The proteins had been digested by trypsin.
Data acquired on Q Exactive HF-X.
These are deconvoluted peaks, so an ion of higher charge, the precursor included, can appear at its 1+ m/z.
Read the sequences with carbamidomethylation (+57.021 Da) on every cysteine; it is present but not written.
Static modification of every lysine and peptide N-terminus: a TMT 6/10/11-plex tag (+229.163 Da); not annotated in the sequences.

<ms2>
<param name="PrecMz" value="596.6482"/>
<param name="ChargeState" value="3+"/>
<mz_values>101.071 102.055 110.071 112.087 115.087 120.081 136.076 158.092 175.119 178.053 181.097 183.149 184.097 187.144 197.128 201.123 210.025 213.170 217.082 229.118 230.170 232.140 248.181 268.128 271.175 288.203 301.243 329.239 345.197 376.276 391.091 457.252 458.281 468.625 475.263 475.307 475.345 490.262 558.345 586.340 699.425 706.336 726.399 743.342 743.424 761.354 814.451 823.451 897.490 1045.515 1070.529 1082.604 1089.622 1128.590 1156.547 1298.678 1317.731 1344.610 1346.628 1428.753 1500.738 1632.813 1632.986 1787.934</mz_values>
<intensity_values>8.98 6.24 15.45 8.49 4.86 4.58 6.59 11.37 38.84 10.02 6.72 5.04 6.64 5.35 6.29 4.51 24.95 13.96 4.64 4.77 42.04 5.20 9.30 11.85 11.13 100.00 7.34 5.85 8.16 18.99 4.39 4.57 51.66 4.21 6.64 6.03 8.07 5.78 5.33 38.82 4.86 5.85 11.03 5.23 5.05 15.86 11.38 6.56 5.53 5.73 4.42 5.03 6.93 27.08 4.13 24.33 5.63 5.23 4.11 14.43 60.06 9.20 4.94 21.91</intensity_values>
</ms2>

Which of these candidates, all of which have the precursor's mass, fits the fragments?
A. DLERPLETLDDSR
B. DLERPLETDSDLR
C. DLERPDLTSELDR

Choose B, DLERPLETDSDLR.

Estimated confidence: 0.99
Fragment annotation:
102.06	E immonium
112.09	R-NH3 immonium
158.09	y1-NH3
175.12	y1
201.12	internal-DL-CO
217.08	internal-TD
229.12	internal-DL
230.17	tag ion
271.18	y2-NH3
288.20	y2
345.20	b1
458.28	b2
490.26	y4
706.34	y6
726.40	b4-NH3
743.42	b4
823.45	b5-NH3
1045.52	y9
1082.60	b7
1298.68	b9
1500.74	b11
1787.93	p